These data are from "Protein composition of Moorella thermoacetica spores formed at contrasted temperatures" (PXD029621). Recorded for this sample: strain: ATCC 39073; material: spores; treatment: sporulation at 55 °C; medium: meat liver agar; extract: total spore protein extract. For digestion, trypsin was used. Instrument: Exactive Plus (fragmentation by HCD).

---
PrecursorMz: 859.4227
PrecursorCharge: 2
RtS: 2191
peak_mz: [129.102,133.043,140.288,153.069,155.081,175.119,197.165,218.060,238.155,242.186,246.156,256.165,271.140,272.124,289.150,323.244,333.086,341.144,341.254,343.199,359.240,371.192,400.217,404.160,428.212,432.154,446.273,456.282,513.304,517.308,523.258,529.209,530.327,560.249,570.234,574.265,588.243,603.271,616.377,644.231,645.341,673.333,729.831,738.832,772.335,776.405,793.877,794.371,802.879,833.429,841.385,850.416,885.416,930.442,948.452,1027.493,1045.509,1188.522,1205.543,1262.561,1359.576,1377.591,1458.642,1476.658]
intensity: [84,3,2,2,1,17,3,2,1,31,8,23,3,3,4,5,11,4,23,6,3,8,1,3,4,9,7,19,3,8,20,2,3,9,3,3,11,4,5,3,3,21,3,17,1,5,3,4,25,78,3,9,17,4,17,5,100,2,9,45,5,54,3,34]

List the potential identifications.
IKVDGC[Carbamidomethyl]PN[Deamidated]GC[Carbamidomethyl]VASIAR 0.99

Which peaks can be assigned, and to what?
133.04 Imm-C(cam)
175.12 y(1)+
218.06 int. GC[Carbamidomethyl]
242.19 b(2)+
246.16 y(2)+
272.12 int. VDG
323.24 b(3)-H2O+
333.09 int. DGC[Carbamidomethyl]
341.25 b(3)+
343.20 int. KVD
359.24 y(3)+
400.22 int. KVDG
432.15 int. VDGC[Carbamidomethyl]
446.27 y(4)+
456.28 b(4)+
513.30 b(5)+
517.31 y(5)+
523.26 y(10)++
529.21 int. PN[Deamidated]GC[Carbamidomethyl]V
603.27 y(11)++
616.38 y(6)+
645.34 a(6)+
673.33 b(6)+
729.83 y(14)-H2O++
738.83 y(14)++
776.41 y(7)+
793.88 y(15)-H2O++
794.37 y(15)-NH3++
802.88 y(15)++
833.43 y(8)+
850.42 precursor-H2O++
885.42 b(8)+
930.44 y(9)-H2O+
948.45 y(9)+
1027.49 y(10)-H2O+
1045.51 y(10)+
1188.52 y(11)-NH3+
1205.54 y(11)+
1262.56 y(12)+
1359.58 y(13)-H2O+
1377.59 y(13)+
1458.64 y(14)-H2O+
1476.66 y(14)+

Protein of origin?
Dissimilatory sulfite reductase alpha subunit (Moth_1601, Q2RI32), residues 251 to 266 (not unique: other genes encoding it, 1).

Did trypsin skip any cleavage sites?
Uncut after K2; total 1.

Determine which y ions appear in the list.
y1, y2, y3, y4, y5, y6, y7, y8, y9, y10, y11, y12, y13, y14 and y15.